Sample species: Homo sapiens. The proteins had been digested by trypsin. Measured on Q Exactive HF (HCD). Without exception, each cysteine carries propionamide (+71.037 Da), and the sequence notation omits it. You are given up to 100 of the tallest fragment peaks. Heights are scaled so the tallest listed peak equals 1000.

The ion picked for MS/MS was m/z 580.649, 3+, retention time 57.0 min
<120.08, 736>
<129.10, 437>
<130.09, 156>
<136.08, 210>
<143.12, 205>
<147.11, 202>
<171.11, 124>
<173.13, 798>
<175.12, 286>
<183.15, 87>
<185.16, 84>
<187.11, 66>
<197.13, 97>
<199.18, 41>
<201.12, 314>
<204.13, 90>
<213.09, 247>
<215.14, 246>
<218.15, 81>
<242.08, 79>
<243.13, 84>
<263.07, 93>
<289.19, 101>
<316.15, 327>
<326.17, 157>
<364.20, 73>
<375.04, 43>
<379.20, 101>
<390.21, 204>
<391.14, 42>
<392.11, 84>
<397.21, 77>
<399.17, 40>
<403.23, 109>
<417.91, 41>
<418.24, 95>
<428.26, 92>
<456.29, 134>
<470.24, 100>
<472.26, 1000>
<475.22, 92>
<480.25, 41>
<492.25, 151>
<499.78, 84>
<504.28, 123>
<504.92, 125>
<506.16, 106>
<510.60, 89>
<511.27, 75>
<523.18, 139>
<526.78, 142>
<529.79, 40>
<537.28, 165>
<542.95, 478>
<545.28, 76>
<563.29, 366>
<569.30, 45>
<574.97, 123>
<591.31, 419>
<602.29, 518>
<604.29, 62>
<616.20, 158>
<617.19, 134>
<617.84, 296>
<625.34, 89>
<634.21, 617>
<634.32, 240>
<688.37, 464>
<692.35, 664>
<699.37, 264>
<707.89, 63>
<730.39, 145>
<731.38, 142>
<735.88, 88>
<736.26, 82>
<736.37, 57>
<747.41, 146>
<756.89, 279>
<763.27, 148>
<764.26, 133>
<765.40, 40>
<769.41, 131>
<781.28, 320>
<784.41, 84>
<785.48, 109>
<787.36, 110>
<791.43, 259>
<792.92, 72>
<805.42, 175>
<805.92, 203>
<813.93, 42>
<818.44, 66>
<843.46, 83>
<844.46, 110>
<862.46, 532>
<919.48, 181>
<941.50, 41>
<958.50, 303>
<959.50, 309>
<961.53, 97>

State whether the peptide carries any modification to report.
No, nothing to report.

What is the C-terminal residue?
The residue is arginine (R).

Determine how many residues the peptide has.
The peptide is 15 residues long.

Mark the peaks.
Imm-Y = 136.08 | y1+ = 175.12 | a2+ = 183.15 | b3+ = 326.17 | y12+++ = 472.26 | y4+ = 492.25 | y9++ = 499.78 | y13+++ = 510.60 | b9++ = 526.78 | y14+++ = 542.95 | precursor-NH3+++ = 574.97 | y11-NH3++ = 617.84 | y6+ = 688.37 | y12-NH3++ = 699.37 | y12++ = 707.89 | y13-NH3++ = 756.89 | y13++ = 765.40 | y14-NH3++ = 805.42 | y14-NH3++ 13C = 805.92 | y14++ = 813.93 | y7+ = 844.46

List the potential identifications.
LPDYPRPGRPVPGYR (secure, 99%)
Looks chimeric with: TVDLKPDWGK/2 at m/z 579.81, with y1+ = 147.11 | b2+ = 201.12 | y2+ = 204.13 | b3+ = 316.15 | y3+ = 390.21 | y5+ = 602.29 | y6+ = 730.39 | y8+ = 958.50